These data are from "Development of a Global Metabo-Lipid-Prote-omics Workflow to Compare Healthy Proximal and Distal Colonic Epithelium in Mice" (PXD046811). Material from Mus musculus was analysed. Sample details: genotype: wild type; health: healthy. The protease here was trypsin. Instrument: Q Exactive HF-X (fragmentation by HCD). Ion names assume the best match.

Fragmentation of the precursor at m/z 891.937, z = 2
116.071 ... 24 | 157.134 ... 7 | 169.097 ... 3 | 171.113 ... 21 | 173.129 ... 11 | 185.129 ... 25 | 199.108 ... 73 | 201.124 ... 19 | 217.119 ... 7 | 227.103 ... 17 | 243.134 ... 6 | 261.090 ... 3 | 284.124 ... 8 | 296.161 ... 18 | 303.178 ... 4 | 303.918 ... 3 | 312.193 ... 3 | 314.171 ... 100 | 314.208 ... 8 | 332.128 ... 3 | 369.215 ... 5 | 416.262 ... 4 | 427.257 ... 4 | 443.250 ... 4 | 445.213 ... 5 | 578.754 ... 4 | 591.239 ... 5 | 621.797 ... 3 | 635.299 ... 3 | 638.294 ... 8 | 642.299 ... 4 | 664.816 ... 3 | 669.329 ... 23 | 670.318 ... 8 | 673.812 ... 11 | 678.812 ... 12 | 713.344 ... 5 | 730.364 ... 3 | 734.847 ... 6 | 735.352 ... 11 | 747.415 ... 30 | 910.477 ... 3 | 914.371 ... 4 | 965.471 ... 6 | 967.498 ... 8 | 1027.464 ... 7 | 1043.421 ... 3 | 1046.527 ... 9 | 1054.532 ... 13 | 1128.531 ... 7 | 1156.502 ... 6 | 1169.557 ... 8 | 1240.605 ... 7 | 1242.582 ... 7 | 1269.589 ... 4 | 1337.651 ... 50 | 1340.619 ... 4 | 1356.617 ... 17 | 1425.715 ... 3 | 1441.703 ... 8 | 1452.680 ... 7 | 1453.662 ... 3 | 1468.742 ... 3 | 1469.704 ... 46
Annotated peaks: 116.071 [y1], 173.129 [a2], 199.108 [y2-H2O], 201.124 [b2], 217.119 [y2], 243.134 [internal-LE], 296.161 [y3-H2O], 312.193 [internal-LPT], 314.171 [y3], 314.208 [b3], 427.257 [y4], 443.250 [b4], 621.797 [b11^2], 642.299 [y11^2], 678.812 [b12^2], 735.352 [b13^2], 965.471 [b9], 1128.531 [b10], 1242.582 [b11], 1340.619 [y12], 1356.617 [b12], 1441.703 [a13], 1452.680 [b13-NH3], 1469.704 [b13]
Candidate peptides:
  SLLEGQEAHYNNLPTP	99%
Molecular formula: C78H119N21O27 | Monoisotopic mass: 1781.8584 Da | Matched intensity: 54% | Bonds covered: 11 of 15 | Source protein: Keratin, type I cytoskeletal 19 (Krt19, P19001) | Location: 385-400 | Species: Mus musculus